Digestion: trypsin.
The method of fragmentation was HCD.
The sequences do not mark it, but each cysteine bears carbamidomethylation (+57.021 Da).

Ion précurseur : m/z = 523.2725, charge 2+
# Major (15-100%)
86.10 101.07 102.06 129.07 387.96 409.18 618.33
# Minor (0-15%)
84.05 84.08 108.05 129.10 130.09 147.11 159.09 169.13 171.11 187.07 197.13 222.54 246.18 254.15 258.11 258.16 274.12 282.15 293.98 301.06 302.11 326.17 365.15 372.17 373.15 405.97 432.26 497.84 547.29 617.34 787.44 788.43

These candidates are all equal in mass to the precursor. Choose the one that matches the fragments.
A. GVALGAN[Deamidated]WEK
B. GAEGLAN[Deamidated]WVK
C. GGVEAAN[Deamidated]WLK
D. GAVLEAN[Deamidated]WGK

It is B, GAEGLAN[Deamidated]WVK. Matched b and y ions stand at 1 for A, 8 for B, 1 for C and 2 for D.

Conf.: 99%
Fragment assignments: 147.11: y1 | 246.18: y2 | 432.26: y3 | 547.29: y4 | 618.33: y5 | 788.43: y7 | 129.07: b2 | 258.11: b3 | 129.10: y1-H2O | 130.09: y1-NH3 | 101.07: a2 | 171.11: int(GL) | 187.07: int(EG) | 274.12: int(N[Deamidated]W-CO) | 302.11: int(N[Deamidated]W) | 373.15: int(AN[Deamidated]W) | 84.05: imm E-H2O | 84.08: imm K-NH3 | 86.10: imm L/I | 102.06: imm E | 159.09: imm W